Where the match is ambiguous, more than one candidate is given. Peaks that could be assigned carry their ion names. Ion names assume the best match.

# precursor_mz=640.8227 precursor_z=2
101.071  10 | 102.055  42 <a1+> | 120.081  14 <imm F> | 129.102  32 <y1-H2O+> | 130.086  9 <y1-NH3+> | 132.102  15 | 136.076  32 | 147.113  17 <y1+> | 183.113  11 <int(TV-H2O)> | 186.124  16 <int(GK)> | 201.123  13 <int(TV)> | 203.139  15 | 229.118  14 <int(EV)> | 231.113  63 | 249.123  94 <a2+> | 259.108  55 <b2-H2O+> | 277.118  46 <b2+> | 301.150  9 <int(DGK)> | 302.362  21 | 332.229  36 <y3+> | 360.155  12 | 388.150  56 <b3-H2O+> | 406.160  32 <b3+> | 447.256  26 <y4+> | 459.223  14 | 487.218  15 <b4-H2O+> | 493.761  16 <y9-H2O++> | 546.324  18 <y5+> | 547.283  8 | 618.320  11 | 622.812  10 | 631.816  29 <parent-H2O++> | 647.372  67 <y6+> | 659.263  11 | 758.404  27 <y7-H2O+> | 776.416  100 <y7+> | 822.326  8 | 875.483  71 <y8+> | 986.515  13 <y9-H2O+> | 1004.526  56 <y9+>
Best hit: EFEVETVDGKK (0.99)
Precursor error: +1.0 ppm; Intensity explained: 80%; Cleavages seen: 8 of 10; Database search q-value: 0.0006; Protein's organism: Legionella pneumophila; Order taken from the database: E1-F2, G9-K10

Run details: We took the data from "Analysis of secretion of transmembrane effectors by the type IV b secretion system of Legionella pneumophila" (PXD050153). Organism: Legionella pneumophila. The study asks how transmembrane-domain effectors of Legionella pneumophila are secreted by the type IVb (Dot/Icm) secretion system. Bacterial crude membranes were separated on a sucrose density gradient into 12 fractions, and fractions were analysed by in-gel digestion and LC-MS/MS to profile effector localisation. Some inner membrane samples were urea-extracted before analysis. The peptides come from proteins digested with trypsin. Fragmentation by HCD; spectra measured on Q Exactive.